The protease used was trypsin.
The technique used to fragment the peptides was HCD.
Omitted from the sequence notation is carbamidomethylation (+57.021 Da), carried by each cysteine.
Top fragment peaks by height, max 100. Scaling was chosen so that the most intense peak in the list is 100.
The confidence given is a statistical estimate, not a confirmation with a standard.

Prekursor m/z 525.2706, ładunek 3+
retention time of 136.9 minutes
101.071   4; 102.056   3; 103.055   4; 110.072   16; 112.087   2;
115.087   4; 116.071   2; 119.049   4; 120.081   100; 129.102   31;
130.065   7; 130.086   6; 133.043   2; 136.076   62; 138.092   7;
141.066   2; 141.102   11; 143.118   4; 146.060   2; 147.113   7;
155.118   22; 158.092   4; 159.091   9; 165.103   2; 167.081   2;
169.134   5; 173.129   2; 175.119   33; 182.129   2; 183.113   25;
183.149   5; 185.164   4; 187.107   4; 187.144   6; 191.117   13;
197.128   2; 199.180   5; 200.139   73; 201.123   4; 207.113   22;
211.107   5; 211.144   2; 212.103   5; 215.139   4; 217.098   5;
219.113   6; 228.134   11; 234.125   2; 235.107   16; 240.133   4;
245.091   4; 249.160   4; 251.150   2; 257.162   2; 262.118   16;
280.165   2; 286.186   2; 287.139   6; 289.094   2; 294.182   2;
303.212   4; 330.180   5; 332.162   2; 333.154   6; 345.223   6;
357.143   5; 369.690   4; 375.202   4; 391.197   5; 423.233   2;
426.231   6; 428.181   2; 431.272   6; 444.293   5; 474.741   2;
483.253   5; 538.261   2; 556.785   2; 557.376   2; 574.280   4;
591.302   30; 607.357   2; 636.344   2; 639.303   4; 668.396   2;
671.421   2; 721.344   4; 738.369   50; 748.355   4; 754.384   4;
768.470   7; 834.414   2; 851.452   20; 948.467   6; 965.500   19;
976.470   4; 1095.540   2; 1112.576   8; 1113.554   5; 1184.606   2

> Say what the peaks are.
| m/z | ion |
|---|---|
| 175.119 | y1 +R |
| 303.212 | y2 +K |
| 431.272 | y3 +Q |
| 591.302 | y4 +C |
| 738.369 | y5 +F |
| 369.690 | y5^2 |
| 851.452 | y6 +L |
| 426.231 | y6^2 |
| 965.500 | y7 +N |
| 483.253 | y7^2 |
| 1112.576 | y8 +F |
| 556.785 | y8^2 |
| 228.134 | b2 +NL |
| 391.197 | b3 +Y |
| 158.092 | y1-NH3 |
| 286.186 | y2-NH3 |
| 574.280 | y4-NH3 |
| 721.344 | y5-NH3 |
| 948.467 | y7-NH3 |
| 474.741 | y7-NH3^2 |
| 1095.540 | y8-NH3 |
| 211.107 | b2-NH3 |
| 200.139 | a2 |
| 191.117 | int AF-CO |
| 207.113 | int YA-CO |
| 219.113 | int AF |
| 234.125 | int FN-CO |
| 235.107 | int YA |
| 257.162 | int QK |
| 262.118 | int FN |
| 289.094 | int CQ |
| 333.154 | int AFN |
| 375.202 | int FNL |
| 101.071 | immonium Q |
| 112.087 | immonium R-NH3 |
| 120.081 | immonium F |
| 133.043 | immonium C(cam) |
| 136.076 | immonium Y |

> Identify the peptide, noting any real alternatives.
NLYAFNLFCQKR, 0.99

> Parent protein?
Vam6/Vps39-like protein (VPS39, Q96JC1), residues 350 to 361.